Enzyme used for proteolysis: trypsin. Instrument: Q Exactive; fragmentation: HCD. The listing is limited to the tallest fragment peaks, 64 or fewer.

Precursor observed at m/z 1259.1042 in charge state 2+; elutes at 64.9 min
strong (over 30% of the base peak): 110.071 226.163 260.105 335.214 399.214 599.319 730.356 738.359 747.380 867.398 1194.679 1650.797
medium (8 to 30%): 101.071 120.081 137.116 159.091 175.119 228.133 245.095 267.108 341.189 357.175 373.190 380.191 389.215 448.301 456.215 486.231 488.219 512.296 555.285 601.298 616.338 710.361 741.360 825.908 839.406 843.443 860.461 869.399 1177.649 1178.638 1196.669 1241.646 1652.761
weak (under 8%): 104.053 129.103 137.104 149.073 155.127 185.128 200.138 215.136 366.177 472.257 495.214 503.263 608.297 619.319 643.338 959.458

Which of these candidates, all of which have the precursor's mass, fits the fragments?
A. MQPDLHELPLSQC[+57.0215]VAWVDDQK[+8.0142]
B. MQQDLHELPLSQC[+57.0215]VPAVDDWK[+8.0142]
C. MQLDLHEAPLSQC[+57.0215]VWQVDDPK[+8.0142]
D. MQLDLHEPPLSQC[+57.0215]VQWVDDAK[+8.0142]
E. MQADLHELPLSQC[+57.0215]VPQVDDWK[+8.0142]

D
Per candidate, the matched b and y ions number 2 for A, 3 for B, 9 for C, 14 for D and 2 for E.

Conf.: 99%
Peak assignments: [(155.127, "y1+"), (226.163, "y2+"), (341.189, "y3+"), (456.215, "y4+"), (555.285, "y5+"), (741.360, "y6+"), (1650.797, "y14+"), (825.908, "y14++"), (260.105, "b2+"), (373.190, "b3+"), (488.219, "b4+"), (601.298, "b5+"), (738.359, "b6+"), (867.398, "b7+"), (137.116, "y1-H2O+"), (710.361, "a6+"), (839.406, "a7+"), (357.175, "internal-QLD"), (366.177, "internal-DLH"), (380.191, "internal-LHE"), (495.214, "internal-DLHE"), (101.071, "imm(Q)"), (104.053, "imm(M)"), (110.071, "imm(H)"), (159.091, "imm(W)")]